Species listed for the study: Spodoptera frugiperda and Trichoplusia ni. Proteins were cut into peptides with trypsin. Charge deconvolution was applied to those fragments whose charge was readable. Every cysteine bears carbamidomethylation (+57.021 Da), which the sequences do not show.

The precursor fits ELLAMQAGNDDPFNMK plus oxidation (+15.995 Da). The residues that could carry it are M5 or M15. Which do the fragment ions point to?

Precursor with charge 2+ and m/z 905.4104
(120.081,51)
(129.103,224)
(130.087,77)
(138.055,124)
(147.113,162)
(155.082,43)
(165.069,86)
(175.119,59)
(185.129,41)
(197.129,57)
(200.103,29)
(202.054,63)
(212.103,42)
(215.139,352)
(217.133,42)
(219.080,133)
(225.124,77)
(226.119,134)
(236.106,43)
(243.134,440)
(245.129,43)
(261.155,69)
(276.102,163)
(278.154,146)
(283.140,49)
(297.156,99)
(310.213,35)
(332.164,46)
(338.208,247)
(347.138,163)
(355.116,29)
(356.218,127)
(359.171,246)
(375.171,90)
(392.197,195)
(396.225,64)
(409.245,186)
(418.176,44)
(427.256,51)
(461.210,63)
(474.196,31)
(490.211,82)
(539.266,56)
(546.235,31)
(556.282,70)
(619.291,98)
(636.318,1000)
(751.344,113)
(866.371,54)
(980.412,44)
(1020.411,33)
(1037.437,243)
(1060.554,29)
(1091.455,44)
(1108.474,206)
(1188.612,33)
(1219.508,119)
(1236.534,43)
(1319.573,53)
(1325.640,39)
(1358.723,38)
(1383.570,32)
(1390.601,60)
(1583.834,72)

The peptide is ELLAM(ox)QAGNDDPFNMK; the site is M5. M5 fits y5 at 636.318, y9 at 1037.437 and y10 at 1108.474; the alternative, M15, fails to.

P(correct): 0.99
Interpreted peaks: [(120.081, "F immonium"), (129.103, "y1-H2O"), (130.087, "y1-NH3"), (147.113, "y1"), (185.129, "LA internal"), (200.103, "QA internal"), (215.139, "a2"), (217.133, "PF-CO internal"), (219.080, "AM(ox) internal"), (225.124, "b2-H2O"), (243.134, "b2"), (245.129, "PF internal"), (276.102, "M(ox)Q internal"), (278.154, "y2"), (332.164, "LAM(ox) internal"), (338.208, "b3-H2O"), (347.138, "AM(ox)Q internal"), (356.218, "b3"), (359.171, "PFN internal"), (375.171, "y3-NH3"), (392.197, "y3"), (409.245, "b4-H2O"), (418.176, "AM(ox)QA internal"), (427.256, "b4"), (474.196, "DPFN internal"), (490.211, "PFNM internal"), (539.266, "y4"), (556.282, "b5-H2O"), (619.291, "y5-NH3"), (636.318, "y5"), (751.344, "y6"), (866.371, "y7"), (980.412, "y8"), (1020.411, "y9-NH3"), (1037.437, "y9"), (1091.455, "y10-NH3"), (1108.474, "y10"), (1219.508, "y11-NH3"), (1236.534, "y11"), (1319.573, "y12-CH4SO"), (1383.570, "y12"), (1390.601, "y13-CH4SO")]